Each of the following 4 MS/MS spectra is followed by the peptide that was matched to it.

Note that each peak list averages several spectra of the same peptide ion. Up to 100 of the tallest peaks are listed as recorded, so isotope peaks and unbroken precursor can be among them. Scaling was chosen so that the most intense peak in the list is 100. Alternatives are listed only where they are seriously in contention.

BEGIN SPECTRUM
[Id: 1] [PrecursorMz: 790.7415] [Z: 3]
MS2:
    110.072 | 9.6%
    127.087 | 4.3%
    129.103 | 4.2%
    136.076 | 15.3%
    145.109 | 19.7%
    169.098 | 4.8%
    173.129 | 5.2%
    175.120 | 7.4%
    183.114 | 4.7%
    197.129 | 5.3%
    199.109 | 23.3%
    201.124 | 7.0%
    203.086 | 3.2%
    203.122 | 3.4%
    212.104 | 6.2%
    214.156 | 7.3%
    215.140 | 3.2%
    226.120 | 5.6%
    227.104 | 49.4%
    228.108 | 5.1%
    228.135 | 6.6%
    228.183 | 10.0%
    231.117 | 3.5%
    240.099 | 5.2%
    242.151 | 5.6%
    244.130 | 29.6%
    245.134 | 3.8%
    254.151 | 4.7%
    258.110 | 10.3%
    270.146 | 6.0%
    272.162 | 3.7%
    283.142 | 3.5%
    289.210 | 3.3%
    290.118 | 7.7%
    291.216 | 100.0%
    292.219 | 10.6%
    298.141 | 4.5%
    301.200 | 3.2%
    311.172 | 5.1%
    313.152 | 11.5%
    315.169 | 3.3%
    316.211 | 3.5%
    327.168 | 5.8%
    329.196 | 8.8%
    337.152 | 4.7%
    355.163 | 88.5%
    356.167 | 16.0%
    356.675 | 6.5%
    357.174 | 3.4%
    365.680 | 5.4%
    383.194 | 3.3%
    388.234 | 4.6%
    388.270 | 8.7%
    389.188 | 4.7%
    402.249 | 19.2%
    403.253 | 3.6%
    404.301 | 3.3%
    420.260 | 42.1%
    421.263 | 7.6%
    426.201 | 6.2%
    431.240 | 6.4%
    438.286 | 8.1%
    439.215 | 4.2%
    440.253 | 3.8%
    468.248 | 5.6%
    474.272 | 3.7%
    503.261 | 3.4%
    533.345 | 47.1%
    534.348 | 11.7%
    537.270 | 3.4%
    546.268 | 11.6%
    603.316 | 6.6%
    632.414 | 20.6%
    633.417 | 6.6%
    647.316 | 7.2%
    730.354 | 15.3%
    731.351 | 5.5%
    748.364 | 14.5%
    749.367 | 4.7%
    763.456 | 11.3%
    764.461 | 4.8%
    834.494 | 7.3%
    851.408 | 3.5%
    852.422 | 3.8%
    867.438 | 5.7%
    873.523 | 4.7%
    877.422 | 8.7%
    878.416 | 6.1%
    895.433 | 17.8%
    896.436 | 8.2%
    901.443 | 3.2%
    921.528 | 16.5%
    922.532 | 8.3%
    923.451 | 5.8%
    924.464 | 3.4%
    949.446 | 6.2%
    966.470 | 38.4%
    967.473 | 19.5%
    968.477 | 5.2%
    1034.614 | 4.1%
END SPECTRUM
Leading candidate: (+144.10)-SIEEIDNNNVIISMSEFK(+144.10) 90%
PTMs: an iTRAQ 4-plex tag on the N-terminus and an iTRAQ 4-plex tag on K18; Order not shown by the fragments: S1-E3, I5-E16
Explained peaks:
whole tag 145.11
y_1 291.22
y_1 iso1 292.22
y_2 438.29
b_3 474.27
b_4 603.32

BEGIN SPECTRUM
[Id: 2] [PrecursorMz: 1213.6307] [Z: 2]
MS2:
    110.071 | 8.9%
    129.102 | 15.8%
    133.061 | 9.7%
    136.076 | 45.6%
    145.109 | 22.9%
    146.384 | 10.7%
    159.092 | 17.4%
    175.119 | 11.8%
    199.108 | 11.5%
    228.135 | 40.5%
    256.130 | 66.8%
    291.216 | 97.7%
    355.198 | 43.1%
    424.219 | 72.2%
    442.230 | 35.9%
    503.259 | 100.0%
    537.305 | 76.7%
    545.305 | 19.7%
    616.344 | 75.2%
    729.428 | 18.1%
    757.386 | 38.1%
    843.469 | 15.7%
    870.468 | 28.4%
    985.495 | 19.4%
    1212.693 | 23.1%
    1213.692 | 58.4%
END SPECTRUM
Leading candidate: (+144.10)-QTEILNELENIDLSSYEK(+144.10) 90%
PTMs: an iTRAQ 4-plex tag on the N-terminus and an iTRAQ 4-plex tag on K18; Order not shown by the fragments: Q1-E3, E7-I11, S14-E17
Explained peaks:
imm Y 136.08
whole tag 145.11
LN internal 228.14
y_1 291.22
b_3 503.26
b_4 616.34
b_5 729.43
y_5 757.39
b_6 843.47
y_6 870.47
y_7 985.50

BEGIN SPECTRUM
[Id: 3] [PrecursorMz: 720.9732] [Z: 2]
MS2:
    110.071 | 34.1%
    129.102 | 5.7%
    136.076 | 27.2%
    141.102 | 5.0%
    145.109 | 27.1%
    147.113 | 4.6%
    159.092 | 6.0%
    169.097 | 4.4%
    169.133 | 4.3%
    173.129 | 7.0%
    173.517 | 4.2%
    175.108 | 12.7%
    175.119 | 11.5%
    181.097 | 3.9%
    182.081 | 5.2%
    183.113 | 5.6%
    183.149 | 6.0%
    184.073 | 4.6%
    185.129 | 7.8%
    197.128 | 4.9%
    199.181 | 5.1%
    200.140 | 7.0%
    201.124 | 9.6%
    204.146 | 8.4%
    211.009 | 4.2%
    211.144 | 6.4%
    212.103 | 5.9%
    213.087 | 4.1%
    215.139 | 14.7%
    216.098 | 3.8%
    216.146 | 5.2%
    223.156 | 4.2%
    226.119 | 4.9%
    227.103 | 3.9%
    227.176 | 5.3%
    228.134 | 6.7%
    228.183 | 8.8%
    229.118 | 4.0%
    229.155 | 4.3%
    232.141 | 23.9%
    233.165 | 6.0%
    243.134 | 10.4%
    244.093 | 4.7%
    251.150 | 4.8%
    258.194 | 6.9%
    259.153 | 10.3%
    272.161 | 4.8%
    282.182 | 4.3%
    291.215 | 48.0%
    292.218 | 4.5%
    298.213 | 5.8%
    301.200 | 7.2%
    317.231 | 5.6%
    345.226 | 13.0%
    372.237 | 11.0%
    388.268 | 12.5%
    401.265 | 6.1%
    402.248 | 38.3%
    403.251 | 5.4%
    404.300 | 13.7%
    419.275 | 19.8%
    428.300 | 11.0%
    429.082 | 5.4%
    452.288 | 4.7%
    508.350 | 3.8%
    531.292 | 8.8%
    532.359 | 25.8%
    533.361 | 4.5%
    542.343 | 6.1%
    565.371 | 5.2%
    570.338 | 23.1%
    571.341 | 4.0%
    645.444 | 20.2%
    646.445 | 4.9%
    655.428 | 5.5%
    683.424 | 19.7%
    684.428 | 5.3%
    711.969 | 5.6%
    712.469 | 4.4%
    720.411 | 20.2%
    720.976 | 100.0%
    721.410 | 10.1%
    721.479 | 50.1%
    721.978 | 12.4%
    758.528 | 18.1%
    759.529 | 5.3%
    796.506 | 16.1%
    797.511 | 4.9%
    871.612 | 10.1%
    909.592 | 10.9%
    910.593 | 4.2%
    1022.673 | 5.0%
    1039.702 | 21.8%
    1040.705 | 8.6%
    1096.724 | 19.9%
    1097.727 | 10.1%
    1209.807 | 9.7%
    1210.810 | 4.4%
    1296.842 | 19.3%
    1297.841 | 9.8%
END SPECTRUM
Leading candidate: (+144.10)-SLGPALLLLQK(+144.10) 99%
PTMs: an iTRAQ 4-plex tag on the N-terminus and an iTRAQ 4-plex tag on K11; Order not shown by the fragments: P4-A5
Explained peaks:
PA-CO internal 141.10
whole tag 145.11
PA internal 169.10
AL internal 185.13
LL-CO internal 199.18
a_1 204.15
GPA internal 226.12
LL internal 227.18
b_1 232.14
PAL internal 282.18
y_1 291.22
y_1 iso1 292.22
ALL internal 298.21
a_2 317.23
b_2 345.23
y_2-H2O 401.27
b_3 402.25
b_3 iso1 403.25
y_2 419.28
PALLL internal 508.35
y_3 532.36
y_3 iso1 533.36
a_5 542.34
b_5 570.34
b_5 iso1 571.34
y_4 645.44
y_4 iso1 646.45
a_6 655.43
b_6 683.42
b_6 iso1 684.43
parent-H2O 2+ 711.97
parent-H2O 2+ iso1 712.47
parent 2+ 720.98
parent 2+ iso1 721.48
parent 2+ iso2 721.98
y_5 758.53
y_5 iso1 759.53
b_7 796.51
b_7 iso1 797.51
y_6 871.61
b_8 909.59
b_8 iso1 910.59
b_9 1022.67
y_8 1039.70
y_8 iso1 1040.71
y_9 1096.72
y_9 iso1 1097.73
y_10 1209.81
y_10 iso1 1210.81

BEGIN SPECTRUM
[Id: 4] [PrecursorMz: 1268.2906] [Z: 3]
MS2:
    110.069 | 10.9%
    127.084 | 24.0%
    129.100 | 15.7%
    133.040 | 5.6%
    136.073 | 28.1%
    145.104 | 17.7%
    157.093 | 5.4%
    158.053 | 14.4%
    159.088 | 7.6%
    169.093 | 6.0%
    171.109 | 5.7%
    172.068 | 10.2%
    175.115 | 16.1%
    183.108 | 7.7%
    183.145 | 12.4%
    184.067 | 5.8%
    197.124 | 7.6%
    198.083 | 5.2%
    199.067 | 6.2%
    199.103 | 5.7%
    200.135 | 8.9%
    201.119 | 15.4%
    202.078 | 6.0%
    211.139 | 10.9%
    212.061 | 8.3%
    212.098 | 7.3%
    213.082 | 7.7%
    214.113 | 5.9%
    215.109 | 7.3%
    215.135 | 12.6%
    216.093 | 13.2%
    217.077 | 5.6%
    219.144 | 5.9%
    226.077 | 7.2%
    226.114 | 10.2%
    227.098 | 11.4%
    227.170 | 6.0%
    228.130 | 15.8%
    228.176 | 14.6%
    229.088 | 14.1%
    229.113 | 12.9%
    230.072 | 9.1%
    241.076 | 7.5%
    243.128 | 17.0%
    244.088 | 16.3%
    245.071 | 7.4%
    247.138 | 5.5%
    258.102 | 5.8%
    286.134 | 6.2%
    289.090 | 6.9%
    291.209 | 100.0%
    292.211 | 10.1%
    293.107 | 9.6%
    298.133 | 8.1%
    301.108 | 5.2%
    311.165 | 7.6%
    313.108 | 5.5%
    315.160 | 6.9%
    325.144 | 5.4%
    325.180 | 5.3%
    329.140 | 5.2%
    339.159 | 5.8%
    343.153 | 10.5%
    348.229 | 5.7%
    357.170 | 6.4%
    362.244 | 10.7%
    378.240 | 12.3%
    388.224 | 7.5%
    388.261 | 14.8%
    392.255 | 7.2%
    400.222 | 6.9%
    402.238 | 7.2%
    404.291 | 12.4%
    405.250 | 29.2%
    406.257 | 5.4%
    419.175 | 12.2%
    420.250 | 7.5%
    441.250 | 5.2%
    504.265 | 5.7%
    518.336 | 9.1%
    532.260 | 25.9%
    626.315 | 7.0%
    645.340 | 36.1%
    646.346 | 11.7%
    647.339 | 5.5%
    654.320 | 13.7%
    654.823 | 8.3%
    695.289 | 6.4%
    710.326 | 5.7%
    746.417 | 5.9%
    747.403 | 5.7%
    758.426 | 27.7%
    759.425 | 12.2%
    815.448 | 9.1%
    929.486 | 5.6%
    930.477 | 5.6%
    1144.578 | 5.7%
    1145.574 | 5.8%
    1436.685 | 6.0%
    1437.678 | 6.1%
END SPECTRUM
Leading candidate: (+144.10)-NC(+57.02)ILLGNTNYEFVELLEELDDTSTENNINK(+144.10) 90%
PTMs: an iTRAQ 4-plex tag on the N-terminus, carbamidomethylation on C2 and an iTRAQ 4-plex tag on K30; Order not shown by the fragments: N1-C2, T8-N9, Y10-E11, F12-E25
Explained peaks:
imm C(cam) 133.04
imm Y 136.07
whole tag 145.10
y_1 291.21
y_1 iso1 292.21
y_2-NH3 388.22
y_2 405.25
y_2 iso1 406.26
b_2 419.18
a_3 504.27
y_3 518.34
b_3 532.26
b_4 645.34
b_4 iso1 646.35
b_4 iso2 647.34
y_5 746.42
b_5 758.43
b_5 iso1 759.43
b_6 815.45
b_7 929.49
b_7 iso1 930.48
b_9 1144.58
b_9 iso1 1145.57
b_11 1436.69
y_23 2+ 1437.68

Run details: The sample originates from Plasmodium falciparum. Fragmentation technique: HCD.